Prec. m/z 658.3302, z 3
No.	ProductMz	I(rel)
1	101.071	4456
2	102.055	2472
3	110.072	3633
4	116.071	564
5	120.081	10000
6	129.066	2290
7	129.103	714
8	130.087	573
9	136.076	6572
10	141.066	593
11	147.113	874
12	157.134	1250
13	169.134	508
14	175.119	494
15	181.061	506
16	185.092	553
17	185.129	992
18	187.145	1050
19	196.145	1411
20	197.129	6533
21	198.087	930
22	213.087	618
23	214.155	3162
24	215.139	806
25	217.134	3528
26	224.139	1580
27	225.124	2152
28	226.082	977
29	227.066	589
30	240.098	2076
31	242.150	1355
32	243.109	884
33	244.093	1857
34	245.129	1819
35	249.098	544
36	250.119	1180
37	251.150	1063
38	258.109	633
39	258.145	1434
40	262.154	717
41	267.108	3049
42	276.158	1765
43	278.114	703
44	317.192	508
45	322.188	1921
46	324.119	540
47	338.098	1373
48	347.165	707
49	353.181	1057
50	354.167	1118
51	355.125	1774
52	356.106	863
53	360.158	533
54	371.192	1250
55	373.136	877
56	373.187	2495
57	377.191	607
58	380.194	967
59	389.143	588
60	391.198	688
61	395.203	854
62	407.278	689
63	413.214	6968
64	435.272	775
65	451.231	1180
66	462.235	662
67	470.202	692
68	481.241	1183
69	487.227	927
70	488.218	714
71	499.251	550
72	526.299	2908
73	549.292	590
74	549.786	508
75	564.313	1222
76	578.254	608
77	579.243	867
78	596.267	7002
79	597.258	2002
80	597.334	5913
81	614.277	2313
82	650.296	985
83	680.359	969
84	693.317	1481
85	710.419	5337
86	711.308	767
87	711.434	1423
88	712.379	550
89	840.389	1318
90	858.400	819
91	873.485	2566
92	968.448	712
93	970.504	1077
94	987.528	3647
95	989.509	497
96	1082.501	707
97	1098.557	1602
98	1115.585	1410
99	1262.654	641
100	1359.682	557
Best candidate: QLEQDPFQNYIALHEK - very high
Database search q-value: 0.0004
Neutral mass: 1971.969 Da
Order not fixed by the main ion series: Q1-L2
Identified fragments: 101.07 -> a1, 102.06 -> Imm-E, 110.07 -> Imm-H, 120.08 -> Imm-F, 129.10 -> y1-H2O, 130.09 -> y1-NH3, 136.08 -> Imm-Y, 147.11 -> y1, 157.13 -> int. IA-CO, 185.09 -> int. DP-CO, 185.13 -> int. IA, 213.09 -> int. DP, 214.16 -> a2, 217.13 -> int. PF-CO, 224.14 -> b2-H2O, 225.12 -> b2-NH3, 240.10 -> int. EQ-H2O, 242.15 -> b2, 243.11 -> int. QN, 244.09 -> int. QD, 245.13 -> int. PF, 249.10 -> int. HE-H2O, 250.12 -> int. NY-CO, 251.15 -> int. LH, 258.11 -> int. EQ, 258.15 -> y2-H2O, 267.11 -> int. HE, 276.16 -> y2, 278.11 -> int. NY, 322.19 -> int. ALH, 353.18 -> b3-H2O, 354.17 -> b3-NH3, 355.13 -> int. EQD-H2O, 360.16 -> int. DPF, 371.19 -> b3, 373.14 -> int. EQD, 373.19 -> int. PFQ, 380.19 -> int. LHE, 391.20 -> int. NYI, 395.20 -> y3-H2O, 413.21 -> y3, 435.27 -> int. IALH, 451.23 -> int. ALHE, 462.24 -> int. NYIA, 481.24 -> b4-H2O, 487.23 -> int. PFQN, 488.22 -> int. QDPF, 499.25 -> b4, 526.30 -> y4, 549.29 -> y9-H2O++, 549.79 -> y9-NH3++, 596.27 -> b5-H2O, 597.26 -> b5-NH3, 597.33 -> y5, 614.28 -> b5, 650.30 -> int. PFQNY, 680.36 -> y11++, 693.32 -> b6-H2O, 710.42 -> y6, 840.39 -> b7-H2O, 858.40 -> b7, 873.49 -> y7, 968.45 -> b8-H2O, 970.50 -> y8-NH3, 987.53 -> y8, 1082.50 -> b9-H2O, 1098.56 -> y9-NH3, 1115.59 -> y9, 1262.65 -> y10

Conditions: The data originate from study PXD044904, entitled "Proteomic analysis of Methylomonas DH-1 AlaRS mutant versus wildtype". Sample source (organism): Methylomonas sp. Sample conditions: strain: DH-1; material: cells; medium: nitrate mineral salts medium with 20% methane. Proteolytic enzyme: trypsin. These are HCD spectra acquired on Q Exactive Plus.